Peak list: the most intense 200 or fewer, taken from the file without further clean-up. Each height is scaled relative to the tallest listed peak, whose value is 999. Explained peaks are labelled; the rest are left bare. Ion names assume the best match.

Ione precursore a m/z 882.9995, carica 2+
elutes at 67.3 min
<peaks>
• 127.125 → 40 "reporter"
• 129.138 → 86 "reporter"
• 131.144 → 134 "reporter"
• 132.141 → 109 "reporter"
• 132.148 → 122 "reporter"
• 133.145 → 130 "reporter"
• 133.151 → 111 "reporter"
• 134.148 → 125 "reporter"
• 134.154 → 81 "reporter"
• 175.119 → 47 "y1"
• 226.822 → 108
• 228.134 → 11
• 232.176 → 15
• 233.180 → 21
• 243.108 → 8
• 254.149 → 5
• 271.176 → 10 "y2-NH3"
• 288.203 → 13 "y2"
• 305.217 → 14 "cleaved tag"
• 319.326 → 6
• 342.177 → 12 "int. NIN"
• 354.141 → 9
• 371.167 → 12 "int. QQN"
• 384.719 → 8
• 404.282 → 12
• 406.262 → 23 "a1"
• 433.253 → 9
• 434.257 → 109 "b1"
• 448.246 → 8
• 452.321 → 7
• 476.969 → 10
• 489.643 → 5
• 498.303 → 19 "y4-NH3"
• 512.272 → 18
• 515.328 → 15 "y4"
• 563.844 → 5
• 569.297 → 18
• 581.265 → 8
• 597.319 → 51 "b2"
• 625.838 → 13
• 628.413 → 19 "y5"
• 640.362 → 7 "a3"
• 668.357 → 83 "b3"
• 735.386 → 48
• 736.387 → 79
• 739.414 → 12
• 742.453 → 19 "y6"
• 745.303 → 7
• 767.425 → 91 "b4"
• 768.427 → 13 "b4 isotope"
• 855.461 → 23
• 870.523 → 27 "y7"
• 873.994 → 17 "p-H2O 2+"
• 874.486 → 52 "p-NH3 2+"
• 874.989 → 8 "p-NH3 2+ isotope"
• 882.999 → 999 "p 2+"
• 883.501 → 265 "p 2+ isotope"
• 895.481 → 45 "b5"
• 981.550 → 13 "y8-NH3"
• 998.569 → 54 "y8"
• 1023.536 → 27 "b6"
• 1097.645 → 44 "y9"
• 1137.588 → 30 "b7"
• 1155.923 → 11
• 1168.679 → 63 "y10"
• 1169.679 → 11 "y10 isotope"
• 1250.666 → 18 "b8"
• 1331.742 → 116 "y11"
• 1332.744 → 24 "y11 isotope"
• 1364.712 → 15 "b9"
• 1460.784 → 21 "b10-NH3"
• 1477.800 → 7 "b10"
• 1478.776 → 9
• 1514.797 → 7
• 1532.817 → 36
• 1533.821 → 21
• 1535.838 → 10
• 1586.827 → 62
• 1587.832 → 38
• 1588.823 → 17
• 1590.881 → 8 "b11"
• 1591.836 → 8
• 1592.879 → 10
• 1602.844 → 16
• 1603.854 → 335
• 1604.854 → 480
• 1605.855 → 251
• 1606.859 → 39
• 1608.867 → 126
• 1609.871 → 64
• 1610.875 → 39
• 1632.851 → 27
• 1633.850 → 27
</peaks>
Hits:
  [TMTpro]-EYAVQQNINILR, probability 99%
PTMs: a TMTpro tag on the N-terminus
Error: -0.6 ppm
Explained intensity: 61%
Observed mass: 1763.984 Da
Order taken from the database: none

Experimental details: Peptides were generated by digestion with trypsin. Analysis was carried out on Orbitrap Fusion Lumos.